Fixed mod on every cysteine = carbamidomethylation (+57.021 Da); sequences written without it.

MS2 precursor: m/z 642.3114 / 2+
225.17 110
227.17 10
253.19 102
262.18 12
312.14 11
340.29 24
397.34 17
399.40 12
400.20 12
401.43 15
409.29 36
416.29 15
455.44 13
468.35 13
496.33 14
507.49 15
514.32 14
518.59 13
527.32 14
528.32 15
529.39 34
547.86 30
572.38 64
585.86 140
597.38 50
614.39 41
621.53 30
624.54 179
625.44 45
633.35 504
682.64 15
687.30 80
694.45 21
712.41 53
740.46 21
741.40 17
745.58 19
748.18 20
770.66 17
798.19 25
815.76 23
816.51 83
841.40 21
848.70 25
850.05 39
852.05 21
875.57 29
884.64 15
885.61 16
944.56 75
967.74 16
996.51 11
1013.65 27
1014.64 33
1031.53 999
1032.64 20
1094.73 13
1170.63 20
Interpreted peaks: nothing assigned
Rank 1: not identified

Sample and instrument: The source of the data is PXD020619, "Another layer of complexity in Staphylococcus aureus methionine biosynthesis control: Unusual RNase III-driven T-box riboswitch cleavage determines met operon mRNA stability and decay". Species: Staphylococcus aureus subsp. aureus str. Newman. Sample details: strain: Newman; material: cells; medium: chemically defined medium without methionine; treatment: methionine addition after methionine deprivation; dose: 10 mM methionine. The protease here was trypsin. Fragment masses are of low resolution, good to about 0.5 m/z.